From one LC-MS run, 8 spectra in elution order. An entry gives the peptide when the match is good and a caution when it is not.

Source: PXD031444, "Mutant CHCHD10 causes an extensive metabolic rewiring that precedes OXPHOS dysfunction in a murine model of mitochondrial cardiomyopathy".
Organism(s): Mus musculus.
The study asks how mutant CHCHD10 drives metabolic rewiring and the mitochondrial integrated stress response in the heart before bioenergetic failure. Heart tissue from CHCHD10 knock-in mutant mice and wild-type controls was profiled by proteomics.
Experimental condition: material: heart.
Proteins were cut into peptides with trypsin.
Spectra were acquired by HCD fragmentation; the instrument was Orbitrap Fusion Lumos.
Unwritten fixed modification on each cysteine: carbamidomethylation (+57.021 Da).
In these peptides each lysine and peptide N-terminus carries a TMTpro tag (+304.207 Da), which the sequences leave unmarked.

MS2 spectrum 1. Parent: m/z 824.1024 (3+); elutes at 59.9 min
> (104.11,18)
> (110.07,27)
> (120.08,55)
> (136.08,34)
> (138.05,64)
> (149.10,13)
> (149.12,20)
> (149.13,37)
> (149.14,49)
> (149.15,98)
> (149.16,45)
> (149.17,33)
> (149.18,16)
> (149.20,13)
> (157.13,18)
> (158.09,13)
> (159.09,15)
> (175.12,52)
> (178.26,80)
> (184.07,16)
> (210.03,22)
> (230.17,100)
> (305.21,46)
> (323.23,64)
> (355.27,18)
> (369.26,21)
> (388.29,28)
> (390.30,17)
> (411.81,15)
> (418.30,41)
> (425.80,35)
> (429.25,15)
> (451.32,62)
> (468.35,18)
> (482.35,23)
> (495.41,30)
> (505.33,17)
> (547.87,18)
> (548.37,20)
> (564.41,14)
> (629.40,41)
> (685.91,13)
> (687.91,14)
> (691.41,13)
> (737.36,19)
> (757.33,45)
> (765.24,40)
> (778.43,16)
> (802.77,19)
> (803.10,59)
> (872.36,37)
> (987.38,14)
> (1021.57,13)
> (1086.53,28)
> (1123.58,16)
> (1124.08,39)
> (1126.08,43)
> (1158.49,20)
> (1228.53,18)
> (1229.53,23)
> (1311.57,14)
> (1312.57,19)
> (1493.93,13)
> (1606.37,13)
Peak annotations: 136.08 Y immonium | 158.09 y1-NH3+ | 175.12 y1+ | 305.21 whole tag | 369.26 b1++ | 425.80 b2++ | 482.35 b3++ | 547.87 b4++ | 548.37 b4++ 13C | 757.33 y6+ | 872.36 y7+ | 987.38 y8+ | 1228.53 y11+ | 1229.53 y11+ 13C | 1311.57 y12-CH4SO+ | 1312.57 y12-CH4SO+ 13C
Plausible peptides:
1) KLLMM[Oxidation]AGIDDCYTSAR with an M+1 precursor [very strong]
Modified residues: oxidation on M5; Molecular formula: C93[13C]14H179N23[15N]4O32S3; Theoretical neutral mass: 2468.2723 Da

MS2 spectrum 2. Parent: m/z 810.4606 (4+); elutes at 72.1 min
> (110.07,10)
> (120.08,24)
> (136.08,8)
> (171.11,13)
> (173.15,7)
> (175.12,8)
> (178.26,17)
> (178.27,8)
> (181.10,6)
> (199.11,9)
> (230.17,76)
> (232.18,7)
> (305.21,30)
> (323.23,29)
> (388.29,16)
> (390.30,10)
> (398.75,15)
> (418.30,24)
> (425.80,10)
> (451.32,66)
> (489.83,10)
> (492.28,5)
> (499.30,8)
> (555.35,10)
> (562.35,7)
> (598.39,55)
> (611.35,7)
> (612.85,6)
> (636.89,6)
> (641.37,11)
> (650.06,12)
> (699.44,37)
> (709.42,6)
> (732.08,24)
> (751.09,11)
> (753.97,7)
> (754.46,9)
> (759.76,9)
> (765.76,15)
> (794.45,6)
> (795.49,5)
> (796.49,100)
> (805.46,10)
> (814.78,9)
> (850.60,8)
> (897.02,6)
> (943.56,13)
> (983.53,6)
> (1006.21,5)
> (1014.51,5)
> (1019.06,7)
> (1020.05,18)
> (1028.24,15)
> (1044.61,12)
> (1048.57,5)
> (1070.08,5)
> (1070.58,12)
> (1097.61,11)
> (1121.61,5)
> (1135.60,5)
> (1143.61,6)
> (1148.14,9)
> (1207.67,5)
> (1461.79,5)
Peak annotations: 120.08 F immonium | 136.08 Y immonium | 171.11 int. PT-CO | 181.10 int. PT-H2O | 199.11 int. PT | 305.21 whole tag | 390.30 a1+ | 398.75 y4++ | 418.30 b1+ | 425.80 b2++ | 451.32 y1+ | 489.83 b3++ | 555.35 b4++ | 598.39 y2+ | 636.89 b5++ | 650.06 b9+++ | 699.44 y3+ | 732.08 b11+++ | 765.76 b12+++ | 796.49 y4+ | 814.78 b13+++ | 850.60 b2+ | 943.56 y5+ | 983.53 y12++ | 1044.61 y6+ | 1097.61 b11++ | 1148.14 b12++
Plausible peptides:
1) LKQMYGKGEMDTFPTFK with an M+1 precursor [very strong]
Modified residues: only the fixed ones; Molecular formula: C124[13C]28H241N25[15N]8O38S2; Theoretical neutral mass: 3236.8084 Da; Protein match: ATP synthase peripheral stalk subunit F6, mitochondrial (Atp5pf, P97450); Residues: 78-94

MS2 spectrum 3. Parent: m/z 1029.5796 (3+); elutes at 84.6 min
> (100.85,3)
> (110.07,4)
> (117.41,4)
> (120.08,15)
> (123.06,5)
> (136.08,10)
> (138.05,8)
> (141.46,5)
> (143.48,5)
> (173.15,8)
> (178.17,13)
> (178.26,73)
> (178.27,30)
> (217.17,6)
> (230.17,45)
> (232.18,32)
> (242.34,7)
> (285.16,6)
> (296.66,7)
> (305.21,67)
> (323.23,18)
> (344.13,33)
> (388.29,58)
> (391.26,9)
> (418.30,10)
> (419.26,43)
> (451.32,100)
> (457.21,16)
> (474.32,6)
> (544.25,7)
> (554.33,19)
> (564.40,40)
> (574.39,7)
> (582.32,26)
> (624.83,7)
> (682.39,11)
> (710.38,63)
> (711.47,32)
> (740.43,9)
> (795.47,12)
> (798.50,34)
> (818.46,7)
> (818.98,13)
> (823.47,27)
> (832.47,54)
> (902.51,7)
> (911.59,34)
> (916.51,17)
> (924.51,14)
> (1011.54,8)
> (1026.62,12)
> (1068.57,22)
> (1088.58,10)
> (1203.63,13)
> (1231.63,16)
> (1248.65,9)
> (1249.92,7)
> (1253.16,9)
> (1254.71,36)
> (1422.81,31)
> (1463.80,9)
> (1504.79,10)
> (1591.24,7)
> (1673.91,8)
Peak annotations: 120.08 F immonium | 136.08 Y immonium | 305.21 whole tag | 344.13 int. PMD | 391.26 a1+ | 419.26 b1+ | 451.32 y1+ | 457.21 int. PMDL | 544.25 int. PMDLS | 554.33 a2+ | 564.40 y2+ | 582.32 b2+ | 682.39 a3+ | 710.38 b3+ | 711.47 y3+ | 740.43 int. SGYK | 795.47 a4+ | 798.50 y4+ | 823.47 b4+ | 832.47 b9++ | 911.59 y5+ | 916.51 b11++ | 924.51 b5+ | 1011.54 b6+ | 1026.62 y6+ | 1068.57 b7+ | 1203.63 a8+ | 1231.63 b8+ | 1253.16 b17-NH3++ | 1254.71 y8+ | 1422.81 y10+
Plausible peptides:
1) NYQLTSGYKPAPMDLSFIK with an M+1 precursor [very strong]
Modified residues: only the fixed ones; Molecular formula: C124[13C]21H228N26[15N]6O38S; Theoretical neutral mass: 3084.7140 Da; Protein match: Ryanodine receptor 2 (Ryr2, E9Q401); Residues: 969-987

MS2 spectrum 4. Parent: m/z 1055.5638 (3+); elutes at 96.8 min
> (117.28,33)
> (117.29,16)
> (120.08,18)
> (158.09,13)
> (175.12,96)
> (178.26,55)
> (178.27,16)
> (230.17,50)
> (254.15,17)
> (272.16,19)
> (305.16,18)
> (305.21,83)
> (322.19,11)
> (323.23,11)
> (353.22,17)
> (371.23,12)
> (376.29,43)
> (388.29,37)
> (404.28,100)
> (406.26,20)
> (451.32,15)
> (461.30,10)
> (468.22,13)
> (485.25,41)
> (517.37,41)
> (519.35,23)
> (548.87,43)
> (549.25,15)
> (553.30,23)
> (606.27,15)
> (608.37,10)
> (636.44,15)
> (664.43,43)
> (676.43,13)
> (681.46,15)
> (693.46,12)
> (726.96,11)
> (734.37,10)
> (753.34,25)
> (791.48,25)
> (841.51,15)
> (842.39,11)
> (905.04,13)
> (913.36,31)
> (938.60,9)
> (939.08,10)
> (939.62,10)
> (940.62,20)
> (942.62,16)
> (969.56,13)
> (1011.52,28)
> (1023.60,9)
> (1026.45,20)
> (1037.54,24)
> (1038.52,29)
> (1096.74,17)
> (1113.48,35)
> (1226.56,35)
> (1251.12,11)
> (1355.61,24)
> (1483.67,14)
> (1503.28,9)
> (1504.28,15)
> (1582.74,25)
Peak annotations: 120.08 F immonium | 158.09 y1-NH3+ | 175.12 y1+ | 305.21 whole tag | 376.29 a1+ | 404.28 b1+ | 517.37 b2+ | 548.87 b4++ | 549.25 y5+ | 606.27 y6+ | 636.44 a3+ | 664.43 b3+ | 676.43 b7++ | 693.46 int. LFK | 726.96 b8++ | 753.34 y7+ | 791.48 b9++ | 905.04 b11++ | 913.36 y8+ | 969.56 b12++ | 1026.45 y9+ | 1096.74 b4+ | 1113.48 y10+ | 1226.56 y11+ | 1355.61 y12+ | 1483.67 y13+ | 1582.74 y14+
Plausible peptides:
1) VLFKPGTTEVQELSLCFGGMADR with an M+1 precursor [very strong]
Modified residues: only the fixed ones; Molecular formula: C128[13C]14H229N31[15N]4O41S2; Theoretical neutral mass: 3162.6703 Da; Protein match: Xanthine dehydrogenase/oxidase (Xdh, Q00519); Residues: 442-464

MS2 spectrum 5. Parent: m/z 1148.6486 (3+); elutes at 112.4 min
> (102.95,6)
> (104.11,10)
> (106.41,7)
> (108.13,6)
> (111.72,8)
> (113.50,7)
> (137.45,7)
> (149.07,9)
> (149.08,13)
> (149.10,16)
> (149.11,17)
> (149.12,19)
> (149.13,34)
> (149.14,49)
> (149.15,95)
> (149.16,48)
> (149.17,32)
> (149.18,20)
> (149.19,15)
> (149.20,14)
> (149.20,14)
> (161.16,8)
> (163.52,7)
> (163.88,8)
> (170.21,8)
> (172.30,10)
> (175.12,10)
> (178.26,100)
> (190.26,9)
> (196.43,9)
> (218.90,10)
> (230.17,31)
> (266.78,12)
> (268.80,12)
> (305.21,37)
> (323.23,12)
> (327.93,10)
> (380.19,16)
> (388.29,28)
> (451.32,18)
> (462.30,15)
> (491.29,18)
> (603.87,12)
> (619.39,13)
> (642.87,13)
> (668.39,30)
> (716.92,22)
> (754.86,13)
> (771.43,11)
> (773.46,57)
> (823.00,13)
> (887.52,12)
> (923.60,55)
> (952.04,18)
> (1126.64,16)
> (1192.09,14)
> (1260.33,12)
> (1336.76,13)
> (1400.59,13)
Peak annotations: 305.21 whole tag | 380.19 int. PPAN | 462.30 b2++ | 491.29 b1+ | 603.87 b4++ | 668.39 b5++ | 716.92 b6++ | 773.46 b7++ | 823.00 b8++ | 887.52 b9++ | 923.60 b2+ | 952.04 b10++
Plausible peptides:
1) WKPWEPLVEEPPANQWKWPI with an M+1 precursor [weak]
2) WKPWEPLVEEPPAN[Deamidated]QWKWPI [very weak]

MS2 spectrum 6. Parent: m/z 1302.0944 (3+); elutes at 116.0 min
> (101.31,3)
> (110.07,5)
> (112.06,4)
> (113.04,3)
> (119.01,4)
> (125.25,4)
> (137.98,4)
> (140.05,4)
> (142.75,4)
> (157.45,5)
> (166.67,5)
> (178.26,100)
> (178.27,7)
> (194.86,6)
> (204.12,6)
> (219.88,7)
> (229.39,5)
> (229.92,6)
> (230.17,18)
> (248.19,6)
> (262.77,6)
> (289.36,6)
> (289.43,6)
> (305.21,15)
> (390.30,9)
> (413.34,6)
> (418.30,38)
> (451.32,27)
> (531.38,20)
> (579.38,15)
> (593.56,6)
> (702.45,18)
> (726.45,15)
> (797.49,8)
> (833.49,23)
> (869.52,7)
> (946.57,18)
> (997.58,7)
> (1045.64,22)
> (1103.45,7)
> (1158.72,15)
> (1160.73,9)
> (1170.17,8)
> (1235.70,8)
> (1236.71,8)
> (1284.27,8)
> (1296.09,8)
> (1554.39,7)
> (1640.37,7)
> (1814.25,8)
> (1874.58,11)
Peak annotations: 110.07 H immonium | 305.21 whole tag | 390.30 a1+ | 418.30 b1+ | 451.32 y1+ | 531.38 b2+ | 579.38 y2+ | 702.45 b4+ | 726.45 y3+ | 797.49 y4+ | 833.49 b5+ | 946.57 b6+ | 1045.64 b7+ | 1158.72 b8+ | 1235.70 y9+ | 1236.71 y9+ 13C
Plausible peptides:
1) LLGNMIVIVLGHHLGKDFTPAAQAAFQK with an M+2 precursor [moderate]
2) LLGNMIVIVLGHHLGKDFTPAAQ[Deamidated]AAFQK with an M+1 precursor [very weak]

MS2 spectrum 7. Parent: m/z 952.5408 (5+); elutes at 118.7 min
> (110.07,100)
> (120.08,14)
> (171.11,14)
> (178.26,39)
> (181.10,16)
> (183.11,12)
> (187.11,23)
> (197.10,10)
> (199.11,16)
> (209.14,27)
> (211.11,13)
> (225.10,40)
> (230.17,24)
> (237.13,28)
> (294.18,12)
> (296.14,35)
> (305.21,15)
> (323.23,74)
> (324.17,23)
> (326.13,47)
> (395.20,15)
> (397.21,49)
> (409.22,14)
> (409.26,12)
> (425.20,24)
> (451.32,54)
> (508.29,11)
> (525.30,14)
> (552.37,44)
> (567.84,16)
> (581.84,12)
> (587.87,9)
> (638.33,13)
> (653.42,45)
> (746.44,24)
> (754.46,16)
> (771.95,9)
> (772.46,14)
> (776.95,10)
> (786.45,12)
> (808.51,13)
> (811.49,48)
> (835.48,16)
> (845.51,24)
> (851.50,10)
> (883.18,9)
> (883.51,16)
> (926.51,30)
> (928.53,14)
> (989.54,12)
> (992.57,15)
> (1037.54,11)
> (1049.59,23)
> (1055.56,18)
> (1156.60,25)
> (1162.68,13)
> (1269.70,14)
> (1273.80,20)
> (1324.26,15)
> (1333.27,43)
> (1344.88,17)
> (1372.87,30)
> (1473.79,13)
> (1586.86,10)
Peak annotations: no ion series assigned
Plausible peptides: no peptide assigned

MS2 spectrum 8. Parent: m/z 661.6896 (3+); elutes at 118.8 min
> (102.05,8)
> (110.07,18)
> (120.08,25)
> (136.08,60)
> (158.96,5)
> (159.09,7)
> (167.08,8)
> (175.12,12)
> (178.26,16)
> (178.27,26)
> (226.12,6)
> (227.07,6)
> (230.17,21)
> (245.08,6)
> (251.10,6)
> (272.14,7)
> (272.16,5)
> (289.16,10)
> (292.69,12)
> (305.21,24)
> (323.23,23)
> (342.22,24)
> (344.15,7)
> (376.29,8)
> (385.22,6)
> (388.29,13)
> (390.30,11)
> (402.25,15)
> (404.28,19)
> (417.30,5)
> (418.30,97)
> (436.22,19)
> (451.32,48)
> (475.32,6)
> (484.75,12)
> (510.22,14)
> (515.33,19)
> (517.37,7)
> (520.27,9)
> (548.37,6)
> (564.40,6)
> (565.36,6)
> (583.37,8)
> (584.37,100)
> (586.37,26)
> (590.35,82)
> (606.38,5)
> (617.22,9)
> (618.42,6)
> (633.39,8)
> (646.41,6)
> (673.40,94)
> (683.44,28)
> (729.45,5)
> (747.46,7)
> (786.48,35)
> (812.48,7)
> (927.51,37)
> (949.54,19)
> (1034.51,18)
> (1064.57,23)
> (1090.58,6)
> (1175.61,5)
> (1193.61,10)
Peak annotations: 102.05 E immonium | 136.08 Y immonium | 175.12 y1+ | 272.14 y2-NH3+ | 272.16 int. LSA | 289.16 y2+ | 305.21 whole tag | 344.15 int. VED | 385.22 y3-NH3+ | 390.30 a1+ | 402.25 y3+ | 418.30 b1+ | 515.33 y4+ | 586.37 y5+ | 617.22 int. P[Oxidation]CVED | 673.40 y6+ | 786.48 y7+ | 949.54 y8+ | 1034.51 b6+ | 1064.57 y9+ | 1175.61 y10-H2O+ | 1193.61 y10+
Plausible peptides:
1) LP[Oxidation]CVEDYLSAILNR [moderate]